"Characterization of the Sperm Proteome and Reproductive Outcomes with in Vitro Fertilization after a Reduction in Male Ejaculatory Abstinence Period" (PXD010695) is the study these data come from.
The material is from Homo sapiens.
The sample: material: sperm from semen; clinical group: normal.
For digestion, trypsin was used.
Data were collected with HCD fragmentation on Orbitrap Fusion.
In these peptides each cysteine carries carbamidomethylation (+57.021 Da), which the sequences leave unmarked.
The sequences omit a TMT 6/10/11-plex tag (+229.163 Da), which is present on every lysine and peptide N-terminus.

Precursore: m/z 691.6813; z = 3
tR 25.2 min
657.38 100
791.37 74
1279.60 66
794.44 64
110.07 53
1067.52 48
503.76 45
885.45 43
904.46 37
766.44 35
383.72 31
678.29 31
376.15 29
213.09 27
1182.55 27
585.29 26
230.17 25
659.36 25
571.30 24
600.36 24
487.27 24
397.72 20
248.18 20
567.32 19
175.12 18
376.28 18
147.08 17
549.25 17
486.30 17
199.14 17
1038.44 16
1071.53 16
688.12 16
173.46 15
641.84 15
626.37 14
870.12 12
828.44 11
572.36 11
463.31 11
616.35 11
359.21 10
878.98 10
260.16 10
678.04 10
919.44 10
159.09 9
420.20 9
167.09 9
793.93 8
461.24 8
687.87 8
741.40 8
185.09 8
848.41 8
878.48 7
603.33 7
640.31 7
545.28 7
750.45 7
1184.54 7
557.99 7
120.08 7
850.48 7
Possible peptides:
#1 EQIGHPDYILEEMNR | very high, 99%
Modified residues: only the fixed ones
Chemical formula: C87[13C]4H142N23[15N]O29S
Error: +1.0 ppm
Backbone bonds with an ion: 13 of 14
From protein: Membrane metallo-endopeptidase-like 1 (MMEL1, Q495T6)
Residues: 506-520
Taxon: Homo sapiens
Precursor neutral mass: 2072.022 Da
Peak annotations: imm H 110.07; y1+ 175.12; PD-CO internal 185.09; PD internal 213.09; tag ion 230.17; b1+ 359.21; PDY internal 376.15; b5++ 397.72; y3+ 420.20; b2+ 487.27; b7++ 503.76; y4+ 549.25; a3+ 572.36; b8++ 585.29; b3+ 600.36; y10++ 640.31; b9++ 641.84; b4+ 657.38; y5+ 678.29; a5+ 766.44; y6+ 791.37; b5+ 794.44; y7+ 904.46; y8+ 1067.52; y9+ 1182.55; y10+ 1279.60